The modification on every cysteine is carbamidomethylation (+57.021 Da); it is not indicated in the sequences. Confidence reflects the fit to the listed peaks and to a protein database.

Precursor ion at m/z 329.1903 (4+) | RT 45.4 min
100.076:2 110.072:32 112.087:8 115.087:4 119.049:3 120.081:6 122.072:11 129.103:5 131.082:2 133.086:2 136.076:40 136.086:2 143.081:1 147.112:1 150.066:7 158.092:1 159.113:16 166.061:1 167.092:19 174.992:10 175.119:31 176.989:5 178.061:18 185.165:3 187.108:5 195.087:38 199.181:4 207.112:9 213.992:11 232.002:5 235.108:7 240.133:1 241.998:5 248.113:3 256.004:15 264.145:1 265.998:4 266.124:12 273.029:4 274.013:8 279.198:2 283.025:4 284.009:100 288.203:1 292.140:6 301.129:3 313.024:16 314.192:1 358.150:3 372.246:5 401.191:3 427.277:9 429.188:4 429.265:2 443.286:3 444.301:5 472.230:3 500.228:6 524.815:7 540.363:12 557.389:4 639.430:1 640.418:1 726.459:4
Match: AGHYAASVIIRR (99%)
Modified residues: none
Elemental formula: C58H96N20O15
Calculated mass: 1312.7364 Da
Backbone bonds with an ion: 7 of 11
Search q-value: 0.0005
Species: Mus musculus
Assigned peaks: 175.119 y1 | 444.301 y3 | 557.389 y4 | 279.198 y4++ | 372.246 y6++ | 443.286 y8++ | 524.815 y9++ | 266.124 b3 | 429.188 b4 | 500.228 b5 | 158.092 y1-NH3 | 314.192 y2-NH3 | 427.277 y3-NH3 | 540.363 y4-NH3 | 639.430 y5-NH3 | 726.459 y6-NH3 | 248.113 b3-H2O | 401.191 a4 | 472.230 a5 | 358.150 int(GHY) | 110.072 immonium H | 112.087 immonium R-NH3 | 136.076 immonium Y

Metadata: Species listed for the study: Homo sapiens and Mus musculus. The sample: strain: Pan02 (pancreatic cancer cell line); material: exosomes from cell culture supernatant; extract: sequential ultracentrifugation, tryptic digest. Protease for the digest: trypsin. Fragmentation technique: HCD.